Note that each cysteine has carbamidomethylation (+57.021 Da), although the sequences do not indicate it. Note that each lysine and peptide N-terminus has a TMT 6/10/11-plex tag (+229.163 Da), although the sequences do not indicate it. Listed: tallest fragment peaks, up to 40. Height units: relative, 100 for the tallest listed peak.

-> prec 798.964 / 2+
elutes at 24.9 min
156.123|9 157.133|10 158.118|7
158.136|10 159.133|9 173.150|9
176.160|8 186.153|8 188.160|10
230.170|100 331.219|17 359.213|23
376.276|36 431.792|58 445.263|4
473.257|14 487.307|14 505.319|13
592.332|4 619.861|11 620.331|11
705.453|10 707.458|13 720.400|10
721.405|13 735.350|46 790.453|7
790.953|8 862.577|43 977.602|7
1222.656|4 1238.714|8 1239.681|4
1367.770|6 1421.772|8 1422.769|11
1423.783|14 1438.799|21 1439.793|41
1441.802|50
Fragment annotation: 376.276 = y1, 505.319 = y2, 862.577 = y3, 977.602 = y4, 1238.714 = y6, 619.861 = y6 2+, 359.213 = b1, 473.257 = b2, 735.350 = b4, 487.307 = y2-H2O, 331.219 = a1, 445.263 = a2, 592.332 = a3, 790.453 = p-NH3 2+, 230.170 = tag ion, 790.953 = p-NH3 2+ M+1
Assignment: ENFDKEK
ID confidence: 0.99
Other candidates: none close
Modifications: only the fixed ones; Calculated monoisotopic mass: 1595.9128 Da; Matched intensity: 50%; Bond coverage: 6 of 6; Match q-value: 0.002; Measured neutral mass: 1595.913 Da; Residues the ladder does not order: none

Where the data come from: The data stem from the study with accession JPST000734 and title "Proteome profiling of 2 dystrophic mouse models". Species of origin: Mus musculus. Experimental condition: strain: C57BL/6 background; material: tibialis anterior muscle; health: mixed: healthy and Duchenne muscular dystrophy models; time: 16 weeks of age; multiplexed genotypes: wild type, mdx, mdx52 (3 mice each); fraction: IEF fraction 65. The peptides result from digestion with trypsin. Peptides were fragmented with HCD and the spectra were recorded on Q Exactive.